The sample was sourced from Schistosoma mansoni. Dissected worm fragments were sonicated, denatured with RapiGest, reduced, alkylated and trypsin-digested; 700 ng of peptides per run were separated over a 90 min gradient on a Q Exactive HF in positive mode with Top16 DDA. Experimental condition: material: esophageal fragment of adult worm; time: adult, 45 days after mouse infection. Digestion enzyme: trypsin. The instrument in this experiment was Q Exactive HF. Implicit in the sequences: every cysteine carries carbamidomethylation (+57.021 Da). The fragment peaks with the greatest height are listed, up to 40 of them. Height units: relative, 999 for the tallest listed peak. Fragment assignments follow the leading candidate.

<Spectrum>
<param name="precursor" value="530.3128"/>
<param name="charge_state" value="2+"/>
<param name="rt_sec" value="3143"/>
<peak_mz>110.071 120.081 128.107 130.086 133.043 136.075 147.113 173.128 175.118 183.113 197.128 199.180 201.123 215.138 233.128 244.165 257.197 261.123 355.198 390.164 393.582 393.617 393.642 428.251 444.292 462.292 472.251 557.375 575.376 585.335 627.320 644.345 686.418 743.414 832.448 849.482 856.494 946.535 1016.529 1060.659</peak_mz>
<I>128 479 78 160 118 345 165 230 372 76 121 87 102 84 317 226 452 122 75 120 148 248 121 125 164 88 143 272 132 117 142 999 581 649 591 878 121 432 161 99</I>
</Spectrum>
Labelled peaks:
| m/z | ion |
|---|---|
| 175.118 | y1 |
| 444.292 | y4 |
| 557.375 | y5 |
| 686.418 | y6 |
| 849.482 | y7 |
| 946.535 | y8 |
| 832.448 | y7-17 |
| 390.164 | internal PYE |
| 136.075 | imm(Y) |
Call: IPYEIGIVR
How sure: confident, 99%
Other candidates: none found
Calculated monoisotopic mass: 1058.6124 Da
Error: -1.3 ppm
Share of listed intensity explained: 37%
Taxon: Schistosoma mansoni